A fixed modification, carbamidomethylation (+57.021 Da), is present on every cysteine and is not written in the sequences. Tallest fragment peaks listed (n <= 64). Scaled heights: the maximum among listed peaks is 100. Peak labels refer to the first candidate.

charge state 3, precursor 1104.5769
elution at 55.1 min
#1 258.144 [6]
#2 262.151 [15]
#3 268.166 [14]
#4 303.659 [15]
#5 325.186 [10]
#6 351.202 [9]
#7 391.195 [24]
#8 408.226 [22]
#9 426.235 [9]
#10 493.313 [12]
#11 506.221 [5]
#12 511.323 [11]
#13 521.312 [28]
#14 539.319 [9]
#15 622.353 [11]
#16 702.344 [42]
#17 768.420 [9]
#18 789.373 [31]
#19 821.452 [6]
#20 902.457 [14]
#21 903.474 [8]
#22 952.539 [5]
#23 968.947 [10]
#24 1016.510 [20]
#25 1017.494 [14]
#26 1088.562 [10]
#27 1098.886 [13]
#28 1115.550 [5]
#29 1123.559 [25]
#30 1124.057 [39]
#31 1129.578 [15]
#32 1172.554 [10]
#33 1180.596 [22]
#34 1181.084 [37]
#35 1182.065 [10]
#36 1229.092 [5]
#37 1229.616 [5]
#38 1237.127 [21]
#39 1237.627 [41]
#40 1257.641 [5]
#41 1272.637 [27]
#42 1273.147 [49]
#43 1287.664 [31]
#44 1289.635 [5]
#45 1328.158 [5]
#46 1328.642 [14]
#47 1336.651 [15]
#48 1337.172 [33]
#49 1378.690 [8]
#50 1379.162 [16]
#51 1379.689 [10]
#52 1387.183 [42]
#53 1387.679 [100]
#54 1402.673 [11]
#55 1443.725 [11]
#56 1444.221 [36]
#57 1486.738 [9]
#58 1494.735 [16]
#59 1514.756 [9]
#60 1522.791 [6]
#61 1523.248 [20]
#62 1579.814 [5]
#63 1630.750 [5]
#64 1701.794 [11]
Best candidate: no peptide assigned

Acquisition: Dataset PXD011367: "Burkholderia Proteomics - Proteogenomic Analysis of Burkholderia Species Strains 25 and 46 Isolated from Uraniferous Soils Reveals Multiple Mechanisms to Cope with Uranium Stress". The origin of the sample is Burkholderia sp. H5.7(2011). The protease here was trypsin. Note that the instrument was Q Exactive.